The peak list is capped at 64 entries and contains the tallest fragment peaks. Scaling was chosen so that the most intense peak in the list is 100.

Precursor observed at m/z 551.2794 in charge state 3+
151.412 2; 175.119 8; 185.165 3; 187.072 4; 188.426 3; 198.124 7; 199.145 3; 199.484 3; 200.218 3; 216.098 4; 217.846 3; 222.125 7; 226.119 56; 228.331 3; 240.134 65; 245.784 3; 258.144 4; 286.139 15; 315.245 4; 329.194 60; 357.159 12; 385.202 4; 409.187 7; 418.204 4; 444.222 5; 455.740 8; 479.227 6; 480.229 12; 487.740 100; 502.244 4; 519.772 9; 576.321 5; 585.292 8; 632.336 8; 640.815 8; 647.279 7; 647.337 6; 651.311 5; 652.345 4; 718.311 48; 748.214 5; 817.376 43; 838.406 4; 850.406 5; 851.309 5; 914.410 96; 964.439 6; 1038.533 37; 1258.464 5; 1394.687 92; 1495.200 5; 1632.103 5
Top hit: EKPQMPTAHAAQSQK
Assignment confidence: 90%
Mods: none; Elemental formula: C69H114N22O23S; Calculated mass: 1650.8148 Da; Error: +1.0 ppm; Share of listed intensity explained: 28%; From protein: Ubiquitin-associated protein 2 (Ubap2, Q91VX2); Species: Mus musculus; Precursor neutral mass: 1650.816 Da; Order not shown by the fragments: E1-K2, P3-Q4, P6-A8, A10-K15
Ions assigned:
151.412 2 (n/a); 175.119 8 (n/a); 185.165 3 (n/a); 187.072 4 (n/a); 188.426 3 (n/a); 198.124 7 (n/a); 199.145 3 (n/a); 199.484 3 (n/a); 200.218 3 (n/a); 216.098 4 (n/a); 217.846 3 (n/a); 222.125 7 (n/a); 226.119 56 (n/a); 228.331 3 (n/a); 240.134 65 (b2-H2O); 245.784 3 (n/a); 258.144 4 (b2); 286.139 15 (n/a); 315.245 4 (n/a); 329.194 60 (n/a); 357.159 12 (int. PQM); 385.202 4 (y7++); 409.187 7 (n/a); 418.204 4 (n/a); 444.222 5 (n/a); 455.740 8 (n/a); 479.227 6 (n/a); 480.229 12 (n/a); 487.740 100 (n/a); 502.244 4 (n/a); 519.772 9 (y10++); 576.321 5 (n/a); 585.292 8 (y11++); 632.336 8 (y6); 640.815 8 (n/a); 647.279 7 (n/a); 647.337 6 (n/a); 651.311 5 (n/a); 652.345 4 (n/a); 718.311 48 (n/a); 748.214 5 (n/a); 817.376 43 (n/a); 838.406 4 (n/a); 850.406 5 (n/a); 851.309 5 (n/a); 914.410 96 (n/a); 964.439 6 (n/a); 1038.533 37 (y10); 1258.464 5 (n/a); 1394.687 92 (y13); 1495.200 5 (n/a); 1632.103 5 (n/a)

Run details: Sample species: Mus musculus. Sample details: material: RNA pull-down eluate from differentiated neuronal cell lysate; extract: desthiobiotinylated RNA affinity purification. Protease used: trypsin. MS used: Q Exactive HF. Multiply charged fragments may be listed at their singly charged m/z, since the data were charge-deconvoluted.